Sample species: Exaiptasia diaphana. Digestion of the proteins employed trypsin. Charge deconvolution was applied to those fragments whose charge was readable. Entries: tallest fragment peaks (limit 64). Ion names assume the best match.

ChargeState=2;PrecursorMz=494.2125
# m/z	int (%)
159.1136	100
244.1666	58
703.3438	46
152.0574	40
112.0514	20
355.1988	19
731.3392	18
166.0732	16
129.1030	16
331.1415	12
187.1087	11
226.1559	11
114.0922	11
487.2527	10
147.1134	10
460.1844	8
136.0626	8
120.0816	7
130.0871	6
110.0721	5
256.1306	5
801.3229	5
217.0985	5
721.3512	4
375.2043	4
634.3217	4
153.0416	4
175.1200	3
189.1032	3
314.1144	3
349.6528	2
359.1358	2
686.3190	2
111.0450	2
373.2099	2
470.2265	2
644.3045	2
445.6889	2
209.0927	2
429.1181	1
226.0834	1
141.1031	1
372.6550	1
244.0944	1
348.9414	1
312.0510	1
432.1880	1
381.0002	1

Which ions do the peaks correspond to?
147.1134 y1+ +K
244.1666 y2+ +P
373.2099 y3+ +E
487.2527 y4+ +N
634.3217 y5+ +F
801.3229 y6+ +S(ph)
187.1087 b2+ +SV
129.1030 y1-H2O+
130.0871 y1-NH3+
226.1559 y2-H2O+
355.1988 y3-H2O+
470.2265 y4-NH3+
703.3438 y6-H3PO4+
256.1306 b3-H3PO4+
159.1136 a2+
226.0834 int NE-H2O
244.0944 int NE
429.1181 int S(ph)FN
120.0816 immonium F

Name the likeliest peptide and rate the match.
#1 SVS(ph)FNEPK [confident]